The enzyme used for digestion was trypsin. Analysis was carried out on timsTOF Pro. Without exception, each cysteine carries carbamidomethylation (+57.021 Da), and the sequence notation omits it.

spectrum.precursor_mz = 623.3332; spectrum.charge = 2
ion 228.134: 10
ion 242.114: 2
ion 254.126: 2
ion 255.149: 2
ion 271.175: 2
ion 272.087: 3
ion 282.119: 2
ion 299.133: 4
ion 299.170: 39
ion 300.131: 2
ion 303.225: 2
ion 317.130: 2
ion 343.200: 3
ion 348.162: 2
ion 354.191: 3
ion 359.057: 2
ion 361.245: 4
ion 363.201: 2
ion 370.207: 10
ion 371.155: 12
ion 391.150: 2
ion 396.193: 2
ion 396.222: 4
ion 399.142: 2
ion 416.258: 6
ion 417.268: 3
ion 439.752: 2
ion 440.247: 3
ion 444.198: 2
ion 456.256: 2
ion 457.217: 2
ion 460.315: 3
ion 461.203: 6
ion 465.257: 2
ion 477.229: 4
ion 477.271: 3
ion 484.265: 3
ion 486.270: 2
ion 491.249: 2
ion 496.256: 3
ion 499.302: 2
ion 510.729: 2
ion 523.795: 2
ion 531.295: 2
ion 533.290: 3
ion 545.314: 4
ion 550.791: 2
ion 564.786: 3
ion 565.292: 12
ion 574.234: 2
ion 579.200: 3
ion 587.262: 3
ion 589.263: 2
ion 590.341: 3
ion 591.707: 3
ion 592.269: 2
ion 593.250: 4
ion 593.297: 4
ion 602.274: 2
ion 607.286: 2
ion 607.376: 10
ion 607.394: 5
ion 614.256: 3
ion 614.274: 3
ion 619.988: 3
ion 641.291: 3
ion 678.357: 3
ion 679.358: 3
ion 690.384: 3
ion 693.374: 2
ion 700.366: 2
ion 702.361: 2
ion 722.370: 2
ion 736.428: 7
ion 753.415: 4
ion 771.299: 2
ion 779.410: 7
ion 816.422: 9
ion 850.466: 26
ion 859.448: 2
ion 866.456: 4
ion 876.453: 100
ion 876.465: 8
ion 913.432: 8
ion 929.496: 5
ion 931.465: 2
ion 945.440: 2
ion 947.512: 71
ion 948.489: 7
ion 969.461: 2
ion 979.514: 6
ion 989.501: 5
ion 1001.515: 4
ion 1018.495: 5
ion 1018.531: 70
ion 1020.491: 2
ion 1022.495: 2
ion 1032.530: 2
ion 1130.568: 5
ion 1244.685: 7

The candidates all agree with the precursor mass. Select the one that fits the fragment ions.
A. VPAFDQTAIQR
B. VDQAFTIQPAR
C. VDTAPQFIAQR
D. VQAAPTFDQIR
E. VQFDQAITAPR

D: VQAAPTFDQIR. Matched b and y ions per candidate: 1 for A, 1 for B, 0 for C, 10 for D and 2 for E.

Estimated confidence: 99%
Peak identities: 228.134 [b2], 271.175 [a3], 299.170 [b3], 370.207 [b4], 416.258 [y3], 461.203 [int PTFD], 531.295 [y4], 564.786 [y10-H2O++], 565.292 [y10-NH3++], 589.263 [int PTFDQ], 678.357 [y5], 779.410 [y6], 859.448 [y7-NH3], 876.453 [y7], 929.496 [y8-H2O], 947.512 [y8], 1001.515 [y9-NH3], 1018.531 [y9]